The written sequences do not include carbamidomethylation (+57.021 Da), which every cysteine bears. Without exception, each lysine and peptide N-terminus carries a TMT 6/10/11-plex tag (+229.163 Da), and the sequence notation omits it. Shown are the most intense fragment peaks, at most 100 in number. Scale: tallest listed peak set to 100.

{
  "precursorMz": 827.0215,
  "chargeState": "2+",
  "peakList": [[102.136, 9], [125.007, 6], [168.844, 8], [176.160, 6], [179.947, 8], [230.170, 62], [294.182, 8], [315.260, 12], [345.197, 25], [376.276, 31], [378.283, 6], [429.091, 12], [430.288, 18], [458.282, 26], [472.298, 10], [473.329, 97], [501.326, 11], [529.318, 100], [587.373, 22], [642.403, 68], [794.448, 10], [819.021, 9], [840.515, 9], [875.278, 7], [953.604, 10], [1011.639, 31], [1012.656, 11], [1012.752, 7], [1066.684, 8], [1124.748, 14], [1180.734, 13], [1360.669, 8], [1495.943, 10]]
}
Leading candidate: DLALPTLLNPK
Est. probability: 0.99
Formula: C71[13C]8H135N15[15N]2O20
Share of listed intensity explained: 77%
Bonds covered: 9 of 10
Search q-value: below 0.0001
Taxon: Rattus norvegicus
Measured neutral mass: 1652.028 Da
Residues the ladder does not order: P5-T6
Fragment matches: b_3 = 529.318 | y_2 = 473.329 | b_4 = 642.403 | tag ion = 230.170 | y_1 = 376.276 | y_7 = 1011.639 | b_2 = 458.282 | b_1 = 345.197 | y_3 = 587.373 | a_2 = 430.288 | b_9 = 1180.734 | a_3 = 501.326 | b_7 = 953.604 | b_6 = 840.515 | b_8 = 1066.684

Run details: Organism of origin: Rattus norvegicus. Recorded for this sample: strain: INS-1E; material: cell lysate; medium: Krebs-Ringer bicarbonate HEPES buffer; multiplexed conditions: high glucose 16.7 mM and low glucose 2.5 mM at 5, 30 and 60 min. Enzyme: trypsin. Acquisition was done on LTQ Orbitrap Elite.